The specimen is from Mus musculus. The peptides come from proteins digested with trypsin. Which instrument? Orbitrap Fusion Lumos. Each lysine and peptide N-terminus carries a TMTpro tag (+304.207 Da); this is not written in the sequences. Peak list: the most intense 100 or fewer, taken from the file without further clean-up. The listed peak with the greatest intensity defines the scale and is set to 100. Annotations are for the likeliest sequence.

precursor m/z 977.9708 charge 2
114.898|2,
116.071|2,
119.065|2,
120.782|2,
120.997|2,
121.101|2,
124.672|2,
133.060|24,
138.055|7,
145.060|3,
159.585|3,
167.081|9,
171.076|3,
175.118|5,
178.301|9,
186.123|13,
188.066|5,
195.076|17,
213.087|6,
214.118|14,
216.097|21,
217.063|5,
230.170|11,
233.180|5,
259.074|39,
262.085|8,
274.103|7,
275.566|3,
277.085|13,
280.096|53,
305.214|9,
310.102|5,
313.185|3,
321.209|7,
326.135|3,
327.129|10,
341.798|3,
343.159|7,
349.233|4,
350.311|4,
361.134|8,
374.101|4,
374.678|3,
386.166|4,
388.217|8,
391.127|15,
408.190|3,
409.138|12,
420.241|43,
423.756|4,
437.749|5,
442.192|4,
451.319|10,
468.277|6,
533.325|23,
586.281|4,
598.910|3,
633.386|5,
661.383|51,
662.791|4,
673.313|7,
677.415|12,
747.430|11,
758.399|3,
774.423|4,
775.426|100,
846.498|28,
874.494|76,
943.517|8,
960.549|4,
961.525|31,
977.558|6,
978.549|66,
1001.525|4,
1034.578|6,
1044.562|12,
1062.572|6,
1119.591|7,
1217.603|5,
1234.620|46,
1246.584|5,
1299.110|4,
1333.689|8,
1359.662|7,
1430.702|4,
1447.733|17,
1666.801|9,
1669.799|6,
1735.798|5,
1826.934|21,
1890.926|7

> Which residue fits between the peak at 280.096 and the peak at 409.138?
Observed 129.042, residue mass 129.043, matched to glutamate (E).

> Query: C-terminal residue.
Asparagine, written N.

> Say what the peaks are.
[(775.426, "b4"), (874.494, "b5"), (280.096, "y2"), (661.383, "b3"), (1234.620, "b9"), (420.241, "b1"), (259.074, "int. EM[Oxidation]-H2O"), (961.525, "b6"), (846.498, "a5"), (533.325, "b2"), (216.097, "y2-CH4SO"), (1447.733, "b11"), (391.127, "y3-H2O"), (214.118, "int. NV"), (186.123, "int. NV-CO"), (277.085, "int. EM[Oxidation]"), (409.138, "y3"), (1044.562, "b7-H2O"), (747.430, "a4"), (305.214, "intact tag"), (1333.689, "b10"), (361.134, "int. STGD"), (943.517, "b6-H2O"), (262.085, "y2-H2O"), (1119.591, "b8"), (343.159, "int. NVE"), (274.103, "int. TGD"), (1034.578, "a7"), (1062.572, "b7"), (1217.603, "b9-NH3"), (633.386, "a3"), (386.166, "int. GDVN"), (1430.702, "b11-NH3"), (313.185, "int. VNV"), (758.399, "b4-NH3")]

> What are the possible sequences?
DLQNVSTGDVNVEM[Oxidation]N (confidence 0.99)

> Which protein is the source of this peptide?
Keratin, type I cytoskeletal 10 (Krt10, P02535), residues 291 to 305.